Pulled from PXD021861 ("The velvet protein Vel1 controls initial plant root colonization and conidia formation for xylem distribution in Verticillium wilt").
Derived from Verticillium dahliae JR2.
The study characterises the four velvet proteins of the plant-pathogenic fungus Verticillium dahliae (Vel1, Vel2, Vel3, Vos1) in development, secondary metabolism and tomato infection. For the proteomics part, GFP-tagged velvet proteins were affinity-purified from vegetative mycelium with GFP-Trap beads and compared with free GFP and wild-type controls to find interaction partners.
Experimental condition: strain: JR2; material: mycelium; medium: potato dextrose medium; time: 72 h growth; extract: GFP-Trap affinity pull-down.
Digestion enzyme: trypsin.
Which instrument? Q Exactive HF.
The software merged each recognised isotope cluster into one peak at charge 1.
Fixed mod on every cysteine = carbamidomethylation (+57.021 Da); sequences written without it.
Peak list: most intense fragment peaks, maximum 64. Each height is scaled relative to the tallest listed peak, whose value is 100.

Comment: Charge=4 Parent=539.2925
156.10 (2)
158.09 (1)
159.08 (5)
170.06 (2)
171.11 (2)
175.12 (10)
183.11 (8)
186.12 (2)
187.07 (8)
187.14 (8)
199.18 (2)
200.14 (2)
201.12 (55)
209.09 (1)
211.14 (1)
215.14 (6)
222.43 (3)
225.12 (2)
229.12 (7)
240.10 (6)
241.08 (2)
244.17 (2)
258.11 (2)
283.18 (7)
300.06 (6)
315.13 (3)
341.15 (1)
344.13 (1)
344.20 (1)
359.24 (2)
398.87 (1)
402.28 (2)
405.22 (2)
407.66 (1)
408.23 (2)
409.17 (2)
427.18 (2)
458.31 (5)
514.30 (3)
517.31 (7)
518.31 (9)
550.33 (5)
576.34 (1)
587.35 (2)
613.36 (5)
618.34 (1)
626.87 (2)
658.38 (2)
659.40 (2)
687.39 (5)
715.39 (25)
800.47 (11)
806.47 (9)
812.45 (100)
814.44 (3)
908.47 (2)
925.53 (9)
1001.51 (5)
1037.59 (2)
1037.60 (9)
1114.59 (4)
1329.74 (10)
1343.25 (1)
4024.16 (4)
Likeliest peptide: DLGEQPGKPGLHLPPCVLAR, 0.99
Error: -0.3 ppm
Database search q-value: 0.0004
Protein: Peptidase M20 dimerisation domain-containing protein (BJF96_g7025, A0A2J8DQE1)
Location: 64-83
Measured neutral mass: 2153.141 Da
Peaks accounted for:
175.12 y1
359.24 y3
458.31 y4
618.34 y5
715.39 y6
812.45 y7
925.53 y8
1329.74 y12
806.47 y15^2
229.12 b2
158.09 y1-NH3
201.12 a2
159.08 int GE-CO
171.11 int LG
186.12 int GK
187.07 int GE
211.14 int LP
240.10 int EQ-H2O
258.11 int EQ
283.18 int PGK
315.13 int GEQ
405.22 int PGLH
518.31 int PGLHL
550.33 int PGKPGL